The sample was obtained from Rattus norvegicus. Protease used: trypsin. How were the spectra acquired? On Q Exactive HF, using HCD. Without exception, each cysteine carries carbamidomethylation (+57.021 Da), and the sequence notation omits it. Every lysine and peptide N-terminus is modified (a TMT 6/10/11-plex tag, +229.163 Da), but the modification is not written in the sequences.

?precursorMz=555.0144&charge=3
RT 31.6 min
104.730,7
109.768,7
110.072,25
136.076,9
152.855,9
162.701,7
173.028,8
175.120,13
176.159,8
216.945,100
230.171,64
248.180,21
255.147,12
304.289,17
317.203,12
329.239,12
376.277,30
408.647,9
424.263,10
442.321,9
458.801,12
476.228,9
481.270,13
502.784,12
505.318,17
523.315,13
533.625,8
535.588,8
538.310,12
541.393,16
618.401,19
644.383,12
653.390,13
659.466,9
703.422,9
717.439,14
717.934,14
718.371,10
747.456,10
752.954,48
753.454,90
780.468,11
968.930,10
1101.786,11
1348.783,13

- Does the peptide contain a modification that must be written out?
  None.

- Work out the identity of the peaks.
  y1 +K = 376.277, y2 +E = 505.318, y3 +I = 618.401, y4 +E = 747.456, b1 +S = 317.203, b4++ +LKE = 458.801, b5++ +E = 523.315, b7++ +IE = 644.383, cleaved tag = 230.171

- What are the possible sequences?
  {"SLKEEIEK": 0.98}

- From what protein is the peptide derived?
  Serine/threonine-protein kinase MRCK alpha (Cdc42bpa, O54874), residues 491 to 498.

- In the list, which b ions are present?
  b1, b4, b5 and b7.

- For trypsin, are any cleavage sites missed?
  1, located after K3.